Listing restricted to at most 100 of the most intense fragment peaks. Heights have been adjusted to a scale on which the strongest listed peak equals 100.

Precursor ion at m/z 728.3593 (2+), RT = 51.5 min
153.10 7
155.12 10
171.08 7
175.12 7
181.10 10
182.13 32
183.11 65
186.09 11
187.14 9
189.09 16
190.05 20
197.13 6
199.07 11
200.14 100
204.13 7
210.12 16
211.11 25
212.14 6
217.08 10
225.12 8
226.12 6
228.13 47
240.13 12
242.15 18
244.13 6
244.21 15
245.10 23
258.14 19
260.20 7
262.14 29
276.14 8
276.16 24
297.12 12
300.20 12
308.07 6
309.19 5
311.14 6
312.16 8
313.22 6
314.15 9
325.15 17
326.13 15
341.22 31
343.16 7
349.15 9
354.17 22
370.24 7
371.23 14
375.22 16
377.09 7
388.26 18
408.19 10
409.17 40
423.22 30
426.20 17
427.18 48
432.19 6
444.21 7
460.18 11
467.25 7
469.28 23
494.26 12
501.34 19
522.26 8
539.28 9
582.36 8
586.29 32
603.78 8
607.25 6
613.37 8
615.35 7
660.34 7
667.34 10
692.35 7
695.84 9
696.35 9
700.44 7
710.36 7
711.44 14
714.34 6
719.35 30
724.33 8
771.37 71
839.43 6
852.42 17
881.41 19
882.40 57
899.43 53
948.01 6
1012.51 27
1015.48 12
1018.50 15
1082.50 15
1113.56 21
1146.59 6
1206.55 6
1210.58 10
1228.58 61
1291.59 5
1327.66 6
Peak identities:
276.16,y2 +EK
423.22,y3 +F
586.29,y4 +Y
714.34,y5 +Q
771.37,y6 +G
899.43,y7 +Q
1012.51,y8 +I
1113.56,y9 +T
1228.58,y10 +D
1327.66,y11 +V
228.13,b2 +QV
343.16,b3 +D
444.21,b4 +T
258.14,y2-H2O
881.41,y7-H2O
882.40,y7-NH3
1210.58,y10-H2O
210.12,b2-H2O
211.11,b2-NH3
325.15,b3-H2O
326.13,b3-NH3
426.20,b4-H2O
427.18,b4-NH3
539.28,b5-H2O
667.34,b6-H2O
852.42,b8-H2O
1015.48,b9-H2O
1291.59,b11-H2O
200.14,a2
719.35,prec-H2O^2+
186.09,internal QG
189.09,internal DT-CO
199.07,internal DT-H2O
217.08,internal DT
242.15,internal IQ
311.14,internal YF
314.15,internal QGQ
349.15,internal GQY
Proposed peptide: QVDTIQGQYFEK 99%
Molecular formula: C65H98N16O22
Calculated monoisotopic mass: 1454.7042 Da
Precursor mass error: -0.1 ppm
Matched intensity: 54%
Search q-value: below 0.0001
Source protein: Oxysterol binding protein, putative (EHI_023470, C4LUQ6)
Location: 277-288
Order not fixed by the main ion series: E11-K12

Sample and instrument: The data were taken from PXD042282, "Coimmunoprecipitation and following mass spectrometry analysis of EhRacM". The biological source of the sample is Entamoeba histolytica HM-1:IMSS. Sample details: strain: HM-1:IMSS; material: trophozoites; genotype: HA-EhRacM overexpression; treatment: DSP crosslinking; medium: BIS medium; extract: anti-HA co-immunoprecipitation eluate. Digest: trypsin. The spectra were recorded on Orbitrap Fusion Lumos.